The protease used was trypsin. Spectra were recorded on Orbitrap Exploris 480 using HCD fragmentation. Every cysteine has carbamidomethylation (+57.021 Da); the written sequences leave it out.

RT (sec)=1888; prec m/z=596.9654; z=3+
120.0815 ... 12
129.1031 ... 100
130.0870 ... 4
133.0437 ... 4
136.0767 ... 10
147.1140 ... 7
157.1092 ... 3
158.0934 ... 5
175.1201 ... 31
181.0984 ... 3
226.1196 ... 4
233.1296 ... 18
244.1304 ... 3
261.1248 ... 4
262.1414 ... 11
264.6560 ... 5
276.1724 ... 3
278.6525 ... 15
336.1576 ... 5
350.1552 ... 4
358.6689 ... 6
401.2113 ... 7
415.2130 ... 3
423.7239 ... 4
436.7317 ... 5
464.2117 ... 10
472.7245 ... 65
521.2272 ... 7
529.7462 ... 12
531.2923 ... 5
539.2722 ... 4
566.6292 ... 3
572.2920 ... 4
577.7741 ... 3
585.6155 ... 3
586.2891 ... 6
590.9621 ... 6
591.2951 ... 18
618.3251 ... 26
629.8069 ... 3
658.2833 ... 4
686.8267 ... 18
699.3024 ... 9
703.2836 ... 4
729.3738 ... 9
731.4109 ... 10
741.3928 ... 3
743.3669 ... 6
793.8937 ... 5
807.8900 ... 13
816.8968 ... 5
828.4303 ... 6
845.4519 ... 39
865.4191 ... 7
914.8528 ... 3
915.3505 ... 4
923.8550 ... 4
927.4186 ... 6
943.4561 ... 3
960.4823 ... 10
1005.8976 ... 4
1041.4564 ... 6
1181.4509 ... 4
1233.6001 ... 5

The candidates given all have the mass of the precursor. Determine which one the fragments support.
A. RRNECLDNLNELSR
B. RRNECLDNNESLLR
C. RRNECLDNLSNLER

C, sequence RRNECLDNLSNLER.

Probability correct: 99%
Interpreted peaks: 175.12 is y1 | 531.29 is y4 | 618.33 is y5 | 731.41 is y6 | 845.45 is y7 | 960.48 is y8 | 1233.60 is y10 | 816.90 is y13++ | 157.11 is b2++ | 278.65 is b4++ | 358.67 is b5++ | 415.21 is b6++ | 472.72 is b7++ | 529.75 is b8++ | 586.29 is b9++ | 629.81 is b10++ | 686.83 is b11++ | 743.37 is b12++ | 807.89 is b13++ | 158.09 is y1-NH3 | 828.43 is y7-NH3 | 943.46 is y8-NH3 | 539.27 is b4-NH3 | 699.30 is b5-NH3 | 350.16 is b5-NH3++ | 927.42 is b7-NH3 | 464.21 is b7-NH3++ | 1041.46 is b8-NH3 | 577.77 is b9-NH3++ | 590.96 is prec-H2O+++ | 591.30 is prec-NH3+++ | 133.04 is immonium C(cam)